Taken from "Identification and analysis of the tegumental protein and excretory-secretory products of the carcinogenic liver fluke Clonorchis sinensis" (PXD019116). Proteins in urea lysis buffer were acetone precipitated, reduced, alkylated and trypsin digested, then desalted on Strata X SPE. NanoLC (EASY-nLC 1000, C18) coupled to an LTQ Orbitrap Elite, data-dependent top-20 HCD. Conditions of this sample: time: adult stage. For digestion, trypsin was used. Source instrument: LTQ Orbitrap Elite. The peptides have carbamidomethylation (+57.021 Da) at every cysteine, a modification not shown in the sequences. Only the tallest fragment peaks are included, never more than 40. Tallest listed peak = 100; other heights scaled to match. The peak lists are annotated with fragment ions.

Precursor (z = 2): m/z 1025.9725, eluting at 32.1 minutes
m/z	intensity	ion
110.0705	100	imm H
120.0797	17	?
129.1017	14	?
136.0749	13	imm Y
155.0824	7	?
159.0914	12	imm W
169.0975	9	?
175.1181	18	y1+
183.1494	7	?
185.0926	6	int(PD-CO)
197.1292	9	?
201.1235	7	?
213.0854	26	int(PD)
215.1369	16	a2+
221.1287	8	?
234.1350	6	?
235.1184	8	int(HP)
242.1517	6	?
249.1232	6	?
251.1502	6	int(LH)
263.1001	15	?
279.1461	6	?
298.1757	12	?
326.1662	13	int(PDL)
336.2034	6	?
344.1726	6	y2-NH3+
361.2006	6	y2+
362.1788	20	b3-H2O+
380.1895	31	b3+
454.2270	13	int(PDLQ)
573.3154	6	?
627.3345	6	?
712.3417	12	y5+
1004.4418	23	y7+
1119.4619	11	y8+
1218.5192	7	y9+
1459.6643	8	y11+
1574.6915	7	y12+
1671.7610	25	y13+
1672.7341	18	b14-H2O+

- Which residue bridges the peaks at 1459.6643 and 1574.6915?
  The gap comes to 115.0272. The residue that fits is aspartate (D), residue mass 115.0269.

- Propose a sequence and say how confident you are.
  1. ELHPDLQVDYESYTWR - 99%